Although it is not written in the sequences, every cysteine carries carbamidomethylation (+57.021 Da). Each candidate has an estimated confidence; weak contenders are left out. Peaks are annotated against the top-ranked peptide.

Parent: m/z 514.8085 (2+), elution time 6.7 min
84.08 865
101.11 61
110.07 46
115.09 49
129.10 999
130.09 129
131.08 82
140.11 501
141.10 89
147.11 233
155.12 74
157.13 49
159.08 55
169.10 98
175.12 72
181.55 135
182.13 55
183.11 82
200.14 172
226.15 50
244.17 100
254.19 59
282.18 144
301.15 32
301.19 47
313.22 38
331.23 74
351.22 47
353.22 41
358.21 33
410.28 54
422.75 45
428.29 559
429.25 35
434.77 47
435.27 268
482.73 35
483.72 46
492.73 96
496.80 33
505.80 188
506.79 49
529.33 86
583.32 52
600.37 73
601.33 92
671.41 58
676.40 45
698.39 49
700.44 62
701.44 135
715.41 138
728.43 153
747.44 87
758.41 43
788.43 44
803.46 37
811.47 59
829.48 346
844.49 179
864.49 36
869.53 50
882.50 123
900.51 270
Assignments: imm K-17 at 84.08; a1 at 101.11; y1-18 at 129.10; y1-17 at 130.09; y1 at 147.11; b2-18 at 182.13; b2-17 at 183.11; b2 at 200.14; internal ATGA at 301.15; b3 at 301.19; y2-18 at 313.22; y2 at 331.23; b4 at 358.21; y3-18 at 410.28; y3 at 428.29; b5 at 429.25; precursor-18^2 at 505.80; y4 at 529.33; b7-18 at 583.32; y5 at 600.37; b7 at 601.33; y6 at 671.41; b8 at 698.39; y7 at 728.43; y8-18 at 811.47; y8 at 829.48; b9-18 at 864.49; b9 at 882.50; y9 at 900.51
Best hit: KATGAATPK(+56.03)K - fairly high
Mods: propionylation on K9 | Chemical formula: C45H81N13O14 | Calculated mass: 1027.6026 Da | Error: -0.1 ppm | Organism: Homo sapiens

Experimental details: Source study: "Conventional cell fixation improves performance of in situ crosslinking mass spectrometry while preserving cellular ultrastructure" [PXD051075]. Species listed for the study: Escherichia coli and Homo sapiens. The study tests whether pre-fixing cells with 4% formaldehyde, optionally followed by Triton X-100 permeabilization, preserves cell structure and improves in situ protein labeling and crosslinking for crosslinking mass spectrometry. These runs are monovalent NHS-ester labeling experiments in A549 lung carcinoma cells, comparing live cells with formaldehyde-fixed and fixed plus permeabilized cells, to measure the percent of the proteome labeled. Recorded for this sample: strain: A549; material: cells; treatment: 4% formaldehyde fixation; dose: 1 mM labeling reagent; time: 30 min labeling; medium: Ham's F-12K with 10% FBS. Digest: trypsin. Acquired on Orbitrap Eclipse with HCD.